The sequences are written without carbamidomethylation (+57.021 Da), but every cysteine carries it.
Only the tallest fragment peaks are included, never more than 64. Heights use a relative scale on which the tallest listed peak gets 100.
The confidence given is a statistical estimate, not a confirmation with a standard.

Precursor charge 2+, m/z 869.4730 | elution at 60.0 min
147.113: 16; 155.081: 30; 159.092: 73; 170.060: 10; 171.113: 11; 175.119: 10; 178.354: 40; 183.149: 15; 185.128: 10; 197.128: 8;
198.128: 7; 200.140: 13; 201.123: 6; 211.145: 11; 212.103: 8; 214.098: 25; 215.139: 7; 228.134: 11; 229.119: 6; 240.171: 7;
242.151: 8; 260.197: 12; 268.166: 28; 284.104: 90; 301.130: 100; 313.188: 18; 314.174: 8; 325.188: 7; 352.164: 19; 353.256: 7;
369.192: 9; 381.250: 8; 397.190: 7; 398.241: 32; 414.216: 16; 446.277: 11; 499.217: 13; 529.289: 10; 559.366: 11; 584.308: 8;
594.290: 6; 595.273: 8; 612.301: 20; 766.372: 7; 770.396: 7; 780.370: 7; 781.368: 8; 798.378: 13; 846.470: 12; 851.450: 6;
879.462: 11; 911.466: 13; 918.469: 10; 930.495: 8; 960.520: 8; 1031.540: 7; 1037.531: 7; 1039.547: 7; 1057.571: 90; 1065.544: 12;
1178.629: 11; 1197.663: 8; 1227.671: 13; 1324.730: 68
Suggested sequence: WNLPGLPNGTELWIK
Confidence: 0.99
PTMs: none | Theoretical neutral mass: 1736.9250 Da | Explained intensity: 64% | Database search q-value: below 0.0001
Ions assigned: 147.113 = y_1+; 155.081 = int. PG; 159.092 = Imm-W; 171.113 = int. GL; 183.149 = int. LP-CO; 200.140 = int. NL-CO; 211.145 = int. LP; 212.103 = int. PN; 228.134 = int. NL; 260.197 = y_2+; 268.166 = int. LPG; 284.104 = b_2-NH3+; 301.130 = b_2+; 325.188 = int. NLP; 381.250 = int. LPGL; 397.190 = b_3-NH3+; 414.216 = b_3+; 446.277 = y_3+; 499.217 = int. PNGTE; 529.289 = y_9++; 559.366 = y_4+; 612.301 = int. PNGTEL; 846.470 = y_7+; 960.520 = y_8+; 1039.547 = y_9-H2O+; 1057.571 = y_9+; 1227.671 = y_11+; 1324.730 = y_12+

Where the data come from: Sample: Arabidopsis thaliana. Sample details: material: whole seedlings; time: 11 days old. Digestion: trypsin. Instrument used: Orbitrap Fusion Lumos. Fragmentation used: HCD.